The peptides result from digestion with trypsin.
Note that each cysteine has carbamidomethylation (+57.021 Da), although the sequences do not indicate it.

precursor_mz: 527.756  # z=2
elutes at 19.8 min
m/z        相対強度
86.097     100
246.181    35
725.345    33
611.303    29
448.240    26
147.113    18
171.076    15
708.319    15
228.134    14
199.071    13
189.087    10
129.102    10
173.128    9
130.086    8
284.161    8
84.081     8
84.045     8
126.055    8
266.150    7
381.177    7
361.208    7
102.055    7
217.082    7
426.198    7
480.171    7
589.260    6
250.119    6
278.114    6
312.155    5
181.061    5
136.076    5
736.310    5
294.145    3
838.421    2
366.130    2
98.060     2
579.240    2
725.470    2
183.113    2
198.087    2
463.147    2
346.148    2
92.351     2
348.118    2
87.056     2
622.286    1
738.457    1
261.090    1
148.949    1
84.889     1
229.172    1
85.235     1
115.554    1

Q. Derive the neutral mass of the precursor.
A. Multiplying (m/z − 1.00728) by 2 gives a neutral mass of 1053.497 Da.

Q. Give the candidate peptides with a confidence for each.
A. ESINYSDVK 99%

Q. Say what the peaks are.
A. 84.045 (E-H2O immonium); 84.081 (K-NH3 immonium); 86.097 (L/I immonium); 87.056 (N immonium); 102.055 (a1); 129.102 (y1-H2O); 130.086 (y1-NH3); 136.076 (Y immonium); 147.113 (y1); 189.087 (a2); 199.071 (b2-H2O); 217.082 (b2); 228.134 (IN internal); 246.181 (y2); 250.119 (NY-CO internal); 278.114 (NY internal); 312.155 (b3-H2O); 348.118 (YSD-H2O internal); 361.208 (y3); 366.130 (YSD internal); 426.198 (b4-H2O); 448.240 (y4); 480.171 (NYSD internal); 589.260 (b5-H2O); 611.303 (y5); 708.319 (y6-NH3); 725.345 (y6)

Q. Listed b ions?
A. b2.